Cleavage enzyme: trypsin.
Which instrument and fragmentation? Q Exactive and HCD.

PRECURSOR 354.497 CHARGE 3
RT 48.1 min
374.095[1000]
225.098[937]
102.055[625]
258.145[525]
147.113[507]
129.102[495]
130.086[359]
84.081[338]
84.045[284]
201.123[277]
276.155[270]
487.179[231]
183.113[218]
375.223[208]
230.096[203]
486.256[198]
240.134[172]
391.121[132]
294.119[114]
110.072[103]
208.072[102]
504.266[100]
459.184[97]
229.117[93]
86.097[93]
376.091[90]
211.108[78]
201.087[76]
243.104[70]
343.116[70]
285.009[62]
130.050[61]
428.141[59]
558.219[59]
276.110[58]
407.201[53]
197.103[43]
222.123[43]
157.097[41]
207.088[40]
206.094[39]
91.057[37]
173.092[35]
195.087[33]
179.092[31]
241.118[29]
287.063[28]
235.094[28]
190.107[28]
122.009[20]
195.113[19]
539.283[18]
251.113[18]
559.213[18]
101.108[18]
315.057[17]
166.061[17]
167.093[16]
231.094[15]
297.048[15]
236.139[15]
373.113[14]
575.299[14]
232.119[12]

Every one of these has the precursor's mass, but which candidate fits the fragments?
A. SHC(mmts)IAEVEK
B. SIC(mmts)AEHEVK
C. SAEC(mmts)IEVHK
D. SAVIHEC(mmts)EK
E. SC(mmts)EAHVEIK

Option A: SHC(mmts)IAEVEK.

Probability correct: 99%
Peak assignments: imm(E-H2O) = 84.05, imm(K-NH3) = 84.08, imm(L/I) = 86.10, imm(K) = 101.11, imm(E) = 102.06, imm(H) = 110.07, y1-H2O = 129.10, y1-NH3 = 130.09, y1 = 147.11, AE-CO internal = 173.09, a2 = 197.10, AE internal = 201.09, EV-CO internal = 201.12, b2-H2O = 207.09, EV-H2O internal = 211.11, b2 = 225.10, EV internal = 229.12, y2-H2O = 258.15, y2 = 276.16, HC(mmts) internal = 287.06, b3 = 374.10, y3 = 375.22, a4 = 459.18, y4-H2O = 486.26, b4 = 487.18, y4 = 504.27, b5 = 558.22, y5 = 575.30